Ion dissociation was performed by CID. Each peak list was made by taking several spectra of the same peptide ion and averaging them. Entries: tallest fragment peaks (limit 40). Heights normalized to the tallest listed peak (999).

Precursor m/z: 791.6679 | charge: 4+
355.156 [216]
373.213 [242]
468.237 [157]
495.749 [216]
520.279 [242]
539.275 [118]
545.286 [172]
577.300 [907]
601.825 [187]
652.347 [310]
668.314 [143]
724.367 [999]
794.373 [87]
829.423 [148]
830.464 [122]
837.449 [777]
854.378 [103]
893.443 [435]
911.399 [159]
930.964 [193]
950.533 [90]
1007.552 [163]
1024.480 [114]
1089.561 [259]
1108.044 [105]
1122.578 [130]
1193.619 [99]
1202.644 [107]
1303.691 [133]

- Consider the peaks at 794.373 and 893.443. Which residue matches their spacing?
  The spacing comes out at 99.070. That corresponds to valine (V), residue mass 99.068.

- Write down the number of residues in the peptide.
  The peptide has 30 residues.

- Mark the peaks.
  internal PQE at 355.156; y(3) at 373.213; internal PQEL at 468.237; b(10)^2 at 495.749; y(4) at 520.279; internal PQELA at 539.275; b(11)^2 at 545.286; y(5) at 577.300; b(12)^2 at 601.825; b(13)^2 at 652.347; internal PQELAE at 668.314; y(6) at 724.367; b(8) at 794.373; b(16)^2 at 829.423; y(7) at 837.449; b(9) at 893.443; y(17)^2 at 930.964; y(8) at 950.533; y(9) at 1007.552; b(11) at 1089.561; y(10) at 1122.578; y(11) at 1193.619; b(12) at 1202.644; b(13) at 1303.691

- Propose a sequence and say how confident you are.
  MGAPPKPDVPVITPQELAEADGILFGFPTR
Estimated confidence: high, 99%

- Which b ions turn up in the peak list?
  b8, b9, b10, b11, b12, b13 and b16.

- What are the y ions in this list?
  y3, y4, y5, y6, y7, y8, y9, y10, y11 and y17.

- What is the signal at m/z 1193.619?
  Ion y(11) is the peak at m/z 1193.619: the last 11 residues (ADGILFGFPTR), charge 1+.